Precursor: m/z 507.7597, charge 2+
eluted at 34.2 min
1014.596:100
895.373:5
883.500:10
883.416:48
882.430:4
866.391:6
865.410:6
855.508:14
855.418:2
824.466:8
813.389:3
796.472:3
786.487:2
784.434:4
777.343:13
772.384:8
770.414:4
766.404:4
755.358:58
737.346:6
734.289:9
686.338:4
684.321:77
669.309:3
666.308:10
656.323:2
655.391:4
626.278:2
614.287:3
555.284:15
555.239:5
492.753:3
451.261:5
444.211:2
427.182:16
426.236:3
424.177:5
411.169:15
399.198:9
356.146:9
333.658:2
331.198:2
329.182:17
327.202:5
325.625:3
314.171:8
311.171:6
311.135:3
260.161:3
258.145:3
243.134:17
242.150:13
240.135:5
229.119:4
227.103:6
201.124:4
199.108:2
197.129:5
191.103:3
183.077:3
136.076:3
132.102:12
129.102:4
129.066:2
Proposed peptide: KEAPEEAQL
Posterior probability: 0.99
PTMs: none | Matched intensity: 55% | Protein: Solute carrier family 38 member 10 (SLC38A10, Q9HBR0) | Residues: 472-480 | Protein's organism: Homo sapiens | Precursor neutral mass: 1013.505 Da | Residues whose order the peaks leave open: K1-E2
Peak annotations:
m/z 132.102: y1
m/z 199.108: int. PE-CO
m/z 227.103: int. PE
m/z 240.135: b2-H2O
m/z 242.150: y2-H2O
m/z 243.134: y2-NH3
m/z 258.145: b2
m/z 260.161: y2
m/z 311.171: b3-H2O
m/z 314.171: y3-NH3
m/z 329.182: b3
m/z 331.198: y3
m/z 333.658: b6-H2O²⁺
m/z 356.146: int. PEE
m/z 426.236: b4
m/z 427.182: int. EAPE
m/z 555.239: int. PEEAQ
m/z 656.323: a6
m/z 666.308: b6-H2O
m/z 669.309: y6-NH3
m/z 684.321: b6
m/z 686.338: y6
m/z 737.346: b7-H2O
m/z 755.358: b7
m/z 855.418: a8
m/z 865.410: b8-H2O
m/z 866.391: b8-NH3
m/z 883.416: b8

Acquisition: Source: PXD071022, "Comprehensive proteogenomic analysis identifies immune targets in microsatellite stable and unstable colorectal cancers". The origin of the sample is Homo sapiens. Experimental condition: material: primary tumor tissue (colon); clinical group: colorectal adenocarcinoma; extract: HLA class I peptides (W6/32 immunoprecipitation). No protease digestion was performed before the peptides were measured. The mass spectrometer used for acquisition was Orbitrap Ascend.